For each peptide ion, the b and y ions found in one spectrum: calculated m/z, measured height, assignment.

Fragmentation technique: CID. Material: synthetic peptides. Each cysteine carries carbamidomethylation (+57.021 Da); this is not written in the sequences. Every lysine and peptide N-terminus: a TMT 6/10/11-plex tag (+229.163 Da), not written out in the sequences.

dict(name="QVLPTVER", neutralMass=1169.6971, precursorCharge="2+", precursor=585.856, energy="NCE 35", ms2={175.1190: (160, "y1"), 301.1689: (10, "y5++"), 304.1616: (20, "y2"), 357.7109: (30, "y6++"), 358.2288: (519, "b1"), 403.2299: (30, "y3"), 457.2972: (500, "b2"), 504.2776: (30, "y4"), 570.3813: (999, "b3"), 601.3304: (430, "y5"), 667.4340: (20, "b4"), 714.4145: (400, "y6"), 768.4817: (240, "b5"), 813.4828: (619, "y7"), 867.5501: (230, "b6"), 996.5927: (629, "b7")})

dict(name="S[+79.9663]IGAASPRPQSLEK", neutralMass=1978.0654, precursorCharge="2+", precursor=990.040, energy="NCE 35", ms2={376.2757: (480, "y1"), 397.1686: (50, "b1"), 505.3183: (140, "y2"), 510.2526: (10, "b2"), 543.8271: (20, "y7++"), 567.2741: (80, "b3"), 592.3535: (100, "y8++"), 618.4024: (130, "y3"), 635.8694: (30, "y9++"), 638.3112: (130, "b4"), 671.3880: (20, "y10++"), 681.3424: (30, "b11++"), 705.4344: (80, "y4"), 706.9066: (130, "y11++"), 709.3483: (250, "b5"), 735.4173: (180, "y12++"), 791.9594: (849, "y13++"), 796.3804: (80, "b6"), 802.4058: (310, "b13++"), 833.4930: (60, "y5"), 893.4331: (100, "b7"), 930.5458: (500, "y6"), 1049.5342: (190, "b8"), 1086.6469: (50, "y7"), 1183.6996: (999, "y8"), 1270.7317: (490, "y9"), 1274.6455: (50, "b10"), 1341.7688: (170, "y10"), 1412.8059: (60, "y11"), 1469.8274: (190, "y12"), 1474.7617: (50, "b12"), 1582.9114: (100, "y13"), 1603.8042: (200, "b13")})

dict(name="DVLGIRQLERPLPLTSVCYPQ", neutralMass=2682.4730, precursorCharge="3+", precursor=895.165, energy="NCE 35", ms2={345.1971: (44, "b1"), 407.1925: (44, "y3"), 442.2818: (33, "b6++"), 444.2656: (11, "b2"), 557.3496: (33, "b3"), 562.8531: (22, "b8++"), 567.2231: (22, "y4"), 614.3711: (22, "b4"), 627.3744: (154, "b9++"), 705.4249: (44, "b10++"), 727.4551: (22, "b5"), 753.9514: (55, "b11++"), 810.4933: (33, "b12++"), 836.9400: (22, "y14++"), 859.0197: (22, "b13++"), 883.5563: (22, "b6"), 915.5618: (22, "b14++"), 966.0856: (22, "b15++"), 967.4553: (33, "y8"), 979.0198: (11, "y16++"), 1009.6016: (88, "b16++"), 1035.5619: (55, "y17++"), 1059.1359: (154, "b17++"), 1064.0726: (22, "y18++"), 1064.5081: (33, "y9"), 1120.6146: (33, "y19++"), 1139.1511: (154, "b18++"), 1170.1488: (121, "y20++"), 1220.6829: (999, "b19++"), 1253.7415: (44, "b9"), 1430.7461: (44, "y12")})